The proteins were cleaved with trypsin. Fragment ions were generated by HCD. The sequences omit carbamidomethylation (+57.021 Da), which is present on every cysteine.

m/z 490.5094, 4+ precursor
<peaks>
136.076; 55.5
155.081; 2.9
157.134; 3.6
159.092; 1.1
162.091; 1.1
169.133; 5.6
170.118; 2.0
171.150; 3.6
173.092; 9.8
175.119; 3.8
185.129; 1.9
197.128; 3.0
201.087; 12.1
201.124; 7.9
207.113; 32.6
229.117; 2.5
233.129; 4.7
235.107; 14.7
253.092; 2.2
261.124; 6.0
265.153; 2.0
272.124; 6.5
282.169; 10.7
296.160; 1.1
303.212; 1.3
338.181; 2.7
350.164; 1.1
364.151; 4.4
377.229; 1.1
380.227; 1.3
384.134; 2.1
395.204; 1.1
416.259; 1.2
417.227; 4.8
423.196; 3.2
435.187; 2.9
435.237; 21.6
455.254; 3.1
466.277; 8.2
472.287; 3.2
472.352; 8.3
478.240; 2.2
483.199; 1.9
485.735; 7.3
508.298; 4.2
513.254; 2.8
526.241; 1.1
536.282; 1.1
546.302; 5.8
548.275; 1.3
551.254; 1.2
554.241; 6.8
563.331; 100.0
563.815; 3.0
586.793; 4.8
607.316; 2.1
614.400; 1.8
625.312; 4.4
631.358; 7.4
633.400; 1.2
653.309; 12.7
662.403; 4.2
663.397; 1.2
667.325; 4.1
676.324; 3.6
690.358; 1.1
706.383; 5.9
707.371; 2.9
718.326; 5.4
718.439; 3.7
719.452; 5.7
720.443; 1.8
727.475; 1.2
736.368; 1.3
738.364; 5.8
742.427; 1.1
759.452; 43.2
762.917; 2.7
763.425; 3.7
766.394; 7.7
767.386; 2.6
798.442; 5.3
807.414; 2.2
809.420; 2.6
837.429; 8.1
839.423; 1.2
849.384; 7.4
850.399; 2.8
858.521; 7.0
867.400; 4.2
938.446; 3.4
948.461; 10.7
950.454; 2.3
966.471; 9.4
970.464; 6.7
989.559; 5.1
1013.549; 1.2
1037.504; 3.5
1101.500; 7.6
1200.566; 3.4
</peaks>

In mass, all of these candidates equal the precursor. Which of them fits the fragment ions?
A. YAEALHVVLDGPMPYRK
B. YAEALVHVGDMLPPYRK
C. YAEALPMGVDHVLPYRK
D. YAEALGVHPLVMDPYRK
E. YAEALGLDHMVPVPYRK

The answer is E. How many b and y ions does each candidate match? 11 for A, 11 for B, 12 for C, 11 for D and 22 for E.

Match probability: 0.99
Ion assignments:
* 136.076 = imm. Y
* 157.134 = internal-AL-CO
* 169.133 = internal-VP-CO
* 173.092 = internal-AE-CO
* 185.129 = internal-AL
* 197.128 = internal-VP
* 201.087 = internal-AE
* 201.124 = internal-LD-CO
* 207.113 = a2
* 229.117 = internal-LD
* 233.129 = internal-PY-CO
* 235.107 = b2
* 253.092 = internal-DH
* 261.124 = internal-PY
* 272.124 = internal-AEA
* 282.169 = y4²⁺
* 303.212 = y2
* 364.151 = b3
* 380.227 = y6²⁺
* 384.134 = internal-DHM
* 417.227 = internal-PYR
* 423.196 = internal-GLDH
* 435.187 = b4
* 466.277 = y3
* 483.199 = internal-DHMV
* 485.735 = b9²⁺
* 546.302 = y4-NH3
* 548.275 = b5
* 551.254 = b10²⁺
* 563.331 = y4
* 563.815 = y9²⁺
* 662.403 = y5
* 706.383 = y12²⁺
* 738.364 = b14-H2O²⁺
* 742.427 = y6-NH3
* 759.452 = y6
* 762.917 = y13²⁺
* 763.425 = y13²⁺ iso1
* 798.442 = y14²⁺
* 858.521 = y7
* 970.464 = b9
* 989.559 = y8
* 1101.500 = b10
* 1200.566 = b11